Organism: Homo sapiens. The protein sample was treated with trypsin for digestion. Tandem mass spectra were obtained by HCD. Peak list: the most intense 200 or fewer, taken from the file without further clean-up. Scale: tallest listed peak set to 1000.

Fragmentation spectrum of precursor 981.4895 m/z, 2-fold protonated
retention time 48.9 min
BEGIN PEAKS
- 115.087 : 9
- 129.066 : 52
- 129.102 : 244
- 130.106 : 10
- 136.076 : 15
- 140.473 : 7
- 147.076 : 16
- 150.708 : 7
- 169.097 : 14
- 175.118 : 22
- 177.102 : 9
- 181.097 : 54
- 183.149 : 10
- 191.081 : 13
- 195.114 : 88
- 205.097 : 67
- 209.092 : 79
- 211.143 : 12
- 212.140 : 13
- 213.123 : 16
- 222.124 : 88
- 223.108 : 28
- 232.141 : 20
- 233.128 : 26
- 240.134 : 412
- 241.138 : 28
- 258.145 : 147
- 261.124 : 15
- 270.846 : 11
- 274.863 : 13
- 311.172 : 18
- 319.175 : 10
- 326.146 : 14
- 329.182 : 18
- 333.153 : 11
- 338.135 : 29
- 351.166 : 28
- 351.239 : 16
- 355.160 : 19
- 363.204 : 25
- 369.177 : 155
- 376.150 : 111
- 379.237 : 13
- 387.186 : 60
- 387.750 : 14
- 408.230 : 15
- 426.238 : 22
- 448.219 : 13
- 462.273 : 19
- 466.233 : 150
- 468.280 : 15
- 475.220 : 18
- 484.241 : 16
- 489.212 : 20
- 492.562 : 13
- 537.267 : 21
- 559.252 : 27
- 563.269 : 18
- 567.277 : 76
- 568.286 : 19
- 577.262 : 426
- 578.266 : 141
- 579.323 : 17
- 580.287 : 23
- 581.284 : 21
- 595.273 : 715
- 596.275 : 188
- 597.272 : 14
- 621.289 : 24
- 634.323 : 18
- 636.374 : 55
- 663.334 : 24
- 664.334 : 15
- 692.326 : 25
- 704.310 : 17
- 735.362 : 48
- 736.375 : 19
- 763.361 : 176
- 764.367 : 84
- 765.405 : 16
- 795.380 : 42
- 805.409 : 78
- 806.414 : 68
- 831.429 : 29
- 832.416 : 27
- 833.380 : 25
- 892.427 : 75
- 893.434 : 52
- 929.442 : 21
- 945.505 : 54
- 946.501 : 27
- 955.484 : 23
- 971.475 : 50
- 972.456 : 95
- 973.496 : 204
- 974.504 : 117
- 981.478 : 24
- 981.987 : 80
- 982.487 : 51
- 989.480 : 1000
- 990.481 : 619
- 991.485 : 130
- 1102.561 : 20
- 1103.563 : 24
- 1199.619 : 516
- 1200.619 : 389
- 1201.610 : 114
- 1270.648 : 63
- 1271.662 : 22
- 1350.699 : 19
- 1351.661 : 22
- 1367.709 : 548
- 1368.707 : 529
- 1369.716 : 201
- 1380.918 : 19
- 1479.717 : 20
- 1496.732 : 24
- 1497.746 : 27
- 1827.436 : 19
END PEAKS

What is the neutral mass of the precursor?
1960.964 Da, calculated as (m/z − 1.00728) × 2.

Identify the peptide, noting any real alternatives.
- [Gln->pyro-Glu]-QPEKEPAPLPPSQNSFGR - 99%

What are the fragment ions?
989.48 (y9), 595.27 (b5), 990.48 (y9 iso1), 1367.71 (y13), 1368.71 (y13 iso1), 1199.62 (y11), 577.26 (b5-H2O), 240.13 (internal EK-H2O), 1200.62 (y11 iso1), 973.50 (b9), 1369.72 (y13 iso2), 596.28 (b5 iso1), 763.36 (b7), 369.18 (internal EKE-H2O), 466.23 (b4), 258.15 (internal EK), 578.27 (b5-H2O iso1), 991.49 (y9 iso2), 974.50 (b9 iso1), 972.46 (y9-NH3), 195.11 (internal PP), 764.37 (b7 iso1), 209.09 (b2), 567.28 (a5), 892.43 (y8), 205.10 (internal FG), 1270.65 (y12), 387.19 (internal EKE), 945.51 (a9), 181.10 (a2), 893.43 (y8 iso1), 971.48 (y9-H2O), 795.38 (y7), 338.14 (b3), 241.14 (internal EK-H2O iso1), 946.50 (a9 iso1), 1497.75 (b14 iso1), 692.33 (b6), 1496.73 (b14), 1103.56 (y10 iso1), 580.29 (y5), 955.48 (b9-H2O), 175.12 (y1), 1271.66 (y12 iso1), 426.24 (internal KEPA), 232.14 (y2), 1479.72 (b14-NH3), 1102.56 (y10), 484.24 (internal PEKE), 664.33 (a6), 169.10 (internal PA), 448.22 (b4-H2O), 379.24 (internal PAPL), 191.08 (b2-H2O), 211.14 (internal PL), 183.15 (internal PL-CO), 177.10 (internal FG-CO)